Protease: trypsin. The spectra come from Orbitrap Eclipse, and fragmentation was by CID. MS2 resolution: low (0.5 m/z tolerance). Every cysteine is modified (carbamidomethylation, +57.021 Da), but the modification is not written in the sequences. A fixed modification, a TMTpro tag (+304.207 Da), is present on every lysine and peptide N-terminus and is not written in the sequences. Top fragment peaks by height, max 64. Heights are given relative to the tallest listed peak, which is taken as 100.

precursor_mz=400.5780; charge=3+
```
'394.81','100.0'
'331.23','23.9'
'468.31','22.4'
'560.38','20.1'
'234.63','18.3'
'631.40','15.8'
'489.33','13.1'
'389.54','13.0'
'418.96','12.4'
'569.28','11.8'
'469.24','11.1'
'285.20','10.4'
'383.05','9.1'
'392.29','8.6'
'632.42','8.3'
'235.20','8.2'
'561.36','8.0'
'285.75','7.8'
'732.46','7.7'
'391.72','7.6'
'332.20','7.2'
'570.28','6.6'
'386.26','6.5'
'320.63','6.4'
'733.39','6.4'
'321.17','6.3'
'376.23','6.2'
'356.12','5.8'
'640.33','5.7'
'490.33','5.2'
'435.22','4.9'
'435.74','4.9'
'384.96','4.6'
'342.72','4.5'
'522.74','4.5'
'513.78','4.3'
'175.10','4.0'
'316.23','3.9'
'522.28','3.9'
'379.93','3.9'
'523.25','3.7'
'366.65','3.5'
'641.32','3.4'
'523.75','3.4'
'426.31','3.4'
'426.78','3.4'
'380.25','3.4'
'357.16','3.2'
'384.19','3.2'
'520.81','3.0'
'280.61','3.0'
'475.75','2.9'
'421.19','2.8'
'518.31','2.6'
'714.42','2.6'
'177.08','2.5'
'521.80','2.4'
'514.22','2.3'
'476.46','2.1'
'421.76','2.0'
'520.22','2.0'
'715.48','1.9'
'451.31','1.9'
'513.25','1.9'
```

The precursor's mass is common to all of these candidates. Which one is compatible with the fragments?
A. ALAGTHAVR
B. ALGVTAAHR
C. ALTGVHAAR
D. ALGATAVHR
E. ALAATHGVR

E fits best. b and y ions matched: 8 for A, 6 for B, 5 for C, 5 for D and 16 for E.

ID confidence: almost certain, 99%
What each peak is: 394.81 is precursor-H2O+++ | 331.23 is y3+ | 468.31 is y4+ | 560.38 is b3+ | 234.63 is y4++ | 631.40 is b4+ | 489.33 is b2+ | 569.28 is y5+ | 285.20 is y5++ | 632.42 is b4+ isotope | 561.36 is b3+ isotope | 732.46 is b5+ | 376.23 is b1+ | 640.33 is y6+ | 490.33 is b2+ isotope | 435.22 is b6++ | 175.10 is y1+